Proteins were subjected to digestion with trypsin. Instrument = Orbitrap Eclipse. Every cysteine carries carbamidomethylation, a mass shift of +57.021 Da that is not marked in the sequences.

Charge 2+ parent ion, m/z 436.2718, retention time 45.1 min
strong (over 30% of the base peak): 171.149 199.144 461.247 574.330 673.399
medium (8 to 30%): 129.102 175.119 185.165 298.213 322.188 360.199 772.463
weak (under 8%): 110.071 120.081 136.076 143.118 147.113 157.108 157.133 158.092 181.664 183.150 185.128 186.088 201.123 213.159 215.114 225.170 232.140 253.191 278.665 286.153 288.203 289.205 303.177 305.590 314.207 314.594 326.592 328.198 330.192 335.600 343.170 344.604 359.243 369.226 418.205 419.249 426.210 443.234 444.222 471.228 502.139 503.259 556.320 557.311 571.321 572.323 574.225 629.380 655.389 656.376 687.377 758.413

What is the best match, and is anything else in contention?
VVVLTGAGR [near certain, 99%]

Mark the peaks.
{"157.11": "y1-H2O+", "158.09": "y1-NH3+", "171.15": "a2+", "175.12": "y1+", "185.17": "internal-VL-CO", "186.09": "internal-GAG", "199.14": "b2+", "213.16": "internal-VL", "215.11": "y2-NH3+", "232.14": "y2+", "278.67": "y6-H2O++", "286.15": "y3-NH3+", "298.21": "b3+", "303.18": "y3+", "314.21": "internal-VLT", "328.20": "y7-H2O++", "343.17": "y4-NH3+", "360.20": "y4+", "443.23": "y5-H2O+", "444.22": "y5-NH3+", "461.25": "y5+", "556.32": "y6-H2O+", "574.33": "y6+", "655.39": "y7-H2O+", "656.38": "y7-NH3+", "673.40": "y7+", "772.46": "y8+"}

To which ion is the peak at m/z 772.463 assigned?
The ion at m/z 772.463 is y8+, corresponding to the last 8 residues (VVLTGAGR), charge 1+.

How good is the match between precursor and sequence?
Since the calculated m/z is 436.2716, the error works out to +0.4 ppm.

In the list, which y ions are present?
y1, y2, y3, y4, y5, y6, y7 and y8.